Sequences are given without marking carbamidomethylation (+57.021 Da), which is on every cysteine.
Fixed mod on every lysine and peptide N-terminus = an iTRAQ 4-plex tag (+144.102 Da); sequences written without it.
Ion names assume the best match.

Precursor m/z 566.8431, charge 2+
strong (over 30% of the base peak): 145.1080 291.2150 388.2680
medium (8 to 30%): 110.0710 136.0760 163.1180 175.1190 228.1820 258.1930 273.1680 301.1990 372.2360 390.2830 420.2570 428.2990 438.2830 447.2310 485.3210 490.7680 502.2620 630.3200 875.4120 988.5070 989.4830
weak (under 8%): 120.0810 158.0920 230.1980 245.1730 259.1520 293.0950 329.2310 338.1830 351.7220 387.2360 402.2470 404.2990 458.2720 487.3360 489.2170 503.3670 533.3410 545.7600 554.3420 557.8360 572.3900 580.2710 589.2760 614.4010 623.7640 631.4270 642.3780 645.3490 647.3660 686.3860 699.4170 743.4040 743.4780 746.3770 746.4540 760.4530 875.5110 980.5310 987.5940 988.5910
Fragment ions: 291.2150 is y1 +K; 390.2830 is y2 +V; 503.3670 is y3 +I; 631.4270 is y4 +Q; 746.4540 is y5 +D; 258.1930 is b1 +I; 387.2360 is b2 +E; 502.2620 is b3 +D; 630.3200 is b4 +Q; 743.4040 is b5 +I; 614.4010 is y4-NH3; 230.1980 is a1; 557.8360 is parent-H2O^2+; 145.1080 is intact tag
First choice: IEDQIVK
Probability correct: 98%
PTMs: only the fixed ones; Theoretical neutral mass: 1131.6743 Da; Mass error: -2.3 ppm; Bonds covered: 6 of 6; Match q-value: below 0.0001; Measured neutral mass: 1131.672 Da; Residues whose order the peaks leave open: none

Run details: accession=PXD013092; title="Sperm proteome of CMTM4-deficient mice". The sample under study is from Mus musculus. Sample conditions: material: sperm; itraq mix: Cmtm4 knockout and wild type. Proteins were digested with trypsin. For these measurements the instrument was Q Exactive.